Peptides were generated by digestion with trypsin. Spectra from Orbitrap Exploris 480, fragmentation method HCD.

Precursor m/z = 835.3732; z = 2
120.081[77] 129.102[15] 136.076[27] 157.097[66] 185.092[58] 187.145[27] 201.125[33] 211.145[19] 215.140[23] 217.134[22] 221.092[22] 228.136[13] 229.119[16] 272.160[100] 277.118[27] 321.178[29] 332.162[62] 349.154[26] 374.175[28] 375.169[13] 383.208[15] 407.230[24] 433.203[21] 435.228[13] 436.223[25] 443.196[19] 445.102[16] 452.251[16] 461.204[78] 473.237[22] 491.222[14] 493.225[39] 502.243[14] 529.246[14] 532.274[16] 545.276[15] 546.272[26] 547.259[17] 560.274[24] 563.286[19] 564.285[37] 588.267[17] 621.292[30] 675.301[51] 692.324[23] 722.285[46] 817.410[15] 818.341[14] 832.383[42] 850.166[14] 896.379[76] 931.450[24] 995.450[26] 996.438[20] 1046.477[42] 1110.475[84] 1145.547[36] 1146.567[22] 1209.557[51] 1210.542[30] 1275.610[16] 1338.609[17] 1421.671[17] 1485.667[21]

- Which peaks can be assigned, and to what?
  321.178 is y3 +SSK, 493.225 is y5 +GD, 621.292 is y6 +Q, 692.324 is y7 +A, 896.379 is y9 +GM[+15.9949], 995.450 is y10 +V, 1110.475 is y11 +D, 1209.557 is y12 +V, 1338.609 is y13 +E, 1485.667 is y14 +F, 185.092 is b2 +SP, 332.162 is b3 +F, 461.204 is b4 +E, 560.274 is b5 +V, 675.301 is b6 +D, 129.102 is y1-H2O, 832.383 is y9-CH4SO, 931.450 is y10-CH4SO, 1046.477 is y11-CH4SO, 1145.547 is y12-CH4SO, 443.196 is b4-H2O, 157.097 is a2, 201.125 is internal-EV-CO, 229.119 is internal-EV, 277.118 is internal-FE, 374.175 is internal-PFE, 375.169 is internal-VGM[+15.9949]A, 588.267 is internal-PFEVD, 120.081 is imm F

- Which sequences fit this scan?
  SPFEVDVGM[+15.9949]AQGDSSK
Certainty: 0.99

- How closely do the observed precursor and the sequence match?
  The error is +1.0 ppm relative to the theoretical m/z of 835.3723.

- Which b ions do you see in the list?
  b2, b3, b4, b5 and b6.